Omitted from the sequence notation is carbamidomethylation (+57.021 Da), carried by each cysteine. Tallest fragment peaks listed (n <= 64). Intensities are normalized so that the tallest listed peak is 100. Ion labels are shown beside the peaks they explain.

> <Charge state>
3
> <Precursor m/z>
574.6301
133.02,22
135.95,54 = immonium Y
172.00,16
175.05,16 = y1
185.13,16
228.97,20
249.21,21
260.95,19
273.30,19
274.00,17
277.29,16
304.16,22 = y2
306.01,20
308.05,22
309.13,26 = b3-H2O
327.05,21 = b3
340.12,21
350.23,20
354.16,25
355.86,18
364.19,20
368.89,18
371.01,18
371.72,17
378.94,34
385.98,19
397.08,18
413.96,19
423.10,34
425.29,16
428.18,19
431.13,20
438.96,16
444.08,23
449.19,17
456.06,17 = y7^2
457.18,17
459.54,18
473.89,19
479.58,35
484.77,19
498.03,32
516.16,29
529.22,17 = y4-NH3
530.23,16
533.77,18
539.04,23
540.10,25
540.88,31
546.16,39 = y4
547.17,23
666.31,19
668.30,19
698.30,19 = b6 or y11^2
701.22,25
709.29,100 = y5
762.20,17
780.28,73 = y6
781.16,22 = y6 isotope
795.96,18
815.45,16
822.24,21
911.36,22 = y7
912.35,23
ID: QVVIEELMAYLEER - 0.99
Modified residues: none
Chemical formula: C76H124N18O25S
Calculated mass: 1720.8706 Da
Explained intensity: 30%
Bond coverage: 7 of 13
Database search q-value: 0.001
From protein: ATPase involved in DNA repair (Tery_0159, Q11A21)
Location: 235-248
Neutral mass: 1720.868 Da
Order not shown by the fragments: Q1-V3, I4-L7, L11-E12

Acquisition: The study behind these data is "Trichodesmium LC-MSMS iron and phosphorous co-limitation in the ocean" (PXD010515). The sample is from Trichodesmium erythraeum IMS101. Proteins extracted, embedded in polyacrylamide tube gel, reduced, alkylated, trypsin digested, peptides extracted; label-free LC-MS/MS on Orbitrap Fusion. The proteins underwent trypsin digestion. Analysis was carried out on Orbitrap Fusion. Fragment masses are of low resolution, good to about 0.5 m/z.